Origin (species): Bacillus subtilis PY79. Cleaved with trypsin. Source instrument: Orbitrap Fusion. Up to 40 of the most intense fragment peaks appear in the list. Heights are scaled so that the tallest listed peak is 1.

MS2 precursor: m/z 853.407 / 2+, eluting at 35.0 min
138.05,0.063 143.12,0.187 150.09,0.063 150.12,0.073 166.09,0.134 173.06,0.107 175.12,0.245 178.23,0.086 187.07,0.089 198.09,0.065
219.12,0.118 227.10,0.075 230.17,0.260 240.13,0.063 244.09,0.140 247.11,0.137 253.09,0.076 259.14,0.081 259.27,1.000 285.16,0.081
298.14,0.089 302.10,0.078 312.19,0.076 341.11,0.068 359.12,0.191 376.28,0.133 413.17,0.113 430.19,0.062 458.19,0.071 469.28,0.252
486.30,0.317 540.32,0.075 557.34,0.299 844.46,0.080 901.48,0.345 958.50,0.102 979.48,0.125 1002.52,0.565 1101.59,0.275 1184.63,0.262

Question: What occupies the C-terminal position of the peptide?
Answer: R (arginine).

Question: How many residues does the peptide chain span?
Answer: 17 residues.

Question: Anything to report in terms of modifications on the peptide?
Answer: Yes (oxidation on M6).

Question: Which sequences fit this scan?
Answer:
1) GDADVM[Oxidation]VTGGTEAPLTR 99%

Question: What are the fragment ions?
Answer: 1002.52 -> y10, 901.48 -> y9, 486.30 -> y4, 557.34 -> y5, 1101.59 -> y11, 1184.63 -> y12-CH4SO, 469.28 -> y4-NH3, 175.12 -> y1, 359.12 -> b4, 244.09 -> b3, 247.11 -> int(VM[Oxidation]), 219.12 -> int(VM[Oxidation]-CO), 173.06 -> b2, 187.07 -> int(DA), 298.14 -> int(EAP), 259.14 -> y2-NH3, 844.46 -> y8, 302.10 -> int(DAD), 312.19 -> int(PLT), 540.32 -> y5-NH3, 458.19 -> b5, 341.11 -> b4-H2O, 430.19 -> a5

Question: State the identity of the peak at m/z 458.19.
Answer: m/z 458.19 corresponds to b5, i.e. the first 5 residues (GDADV), charge 1+.